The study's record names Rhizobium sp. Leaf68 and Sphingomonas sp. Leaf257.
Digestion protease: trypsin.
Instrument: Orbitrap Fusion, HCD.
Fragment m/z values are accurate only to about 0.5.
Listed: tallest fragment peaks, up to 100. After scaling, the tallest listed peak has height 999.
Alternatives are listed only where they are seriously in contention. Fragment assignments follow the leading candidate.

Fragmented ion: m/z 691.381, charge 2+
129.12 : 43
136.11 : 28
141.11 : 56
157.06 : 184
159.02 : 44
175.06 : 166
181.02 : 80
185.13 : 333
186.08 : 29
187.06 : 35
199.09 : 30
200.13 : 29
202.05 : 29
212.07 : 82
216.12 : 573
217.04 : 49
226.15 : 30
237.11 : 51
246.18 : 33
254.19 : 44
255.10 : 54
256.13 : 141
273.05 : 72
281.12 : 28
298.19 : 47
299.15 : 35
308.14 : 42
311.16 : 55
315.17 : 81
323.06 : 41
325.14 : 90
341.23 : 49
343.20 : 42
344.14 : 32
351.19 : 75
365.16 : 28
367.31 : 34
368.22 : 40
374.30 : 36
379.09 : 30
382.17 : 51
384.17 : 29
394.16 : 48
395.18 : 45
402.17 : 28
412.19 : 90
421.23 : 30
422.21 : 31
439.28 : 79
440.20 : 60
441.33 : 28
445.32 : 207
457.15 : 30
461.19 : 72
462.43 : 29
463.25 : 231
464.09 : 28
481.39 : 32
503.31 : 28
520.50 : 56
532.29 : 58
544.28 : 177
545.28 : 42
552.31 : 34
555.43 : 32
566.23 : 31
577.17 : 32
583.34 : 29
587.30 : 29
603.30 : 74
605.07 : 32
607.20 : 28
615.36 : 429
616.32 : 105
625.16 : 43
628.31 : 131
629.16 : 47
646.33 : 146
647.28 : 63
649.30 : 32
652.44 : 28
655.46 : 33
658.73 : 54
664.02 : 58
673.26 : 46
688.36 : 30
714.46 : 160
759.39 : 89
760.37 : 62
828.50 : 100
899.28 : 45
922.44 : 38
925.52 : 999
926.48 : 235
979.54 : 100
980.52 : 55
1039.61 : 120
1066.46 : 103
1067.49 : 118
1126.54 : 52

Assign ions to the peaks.
157.06 [y_1-H2O or a_2], 175.06 [y_1], 185.13 [b_2], 246.18 [y_2], 256.13 [b_3], 315.17 [a_4], 325.14 [b_4-H2O], 343.20 [b_4], 374.30 [y_3], 439.28 [b_5-H2O], 445.32 [y_4], 457.15 [b_5], 463.25 [y_9^2], 544.28 [y_5], 545.28 [y_5 isotope], 615.36 [y_6], 616.32 [y_6 isotope], 714.46 [y_7], 828.50 [y_8], 925.52 [y_9], 926.48 [y_9 isotope], 1039.61 [y_10], 1126.54 [y_11]

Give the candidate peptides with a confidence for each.
ALASNPNVAVAQAR (prob. 99%)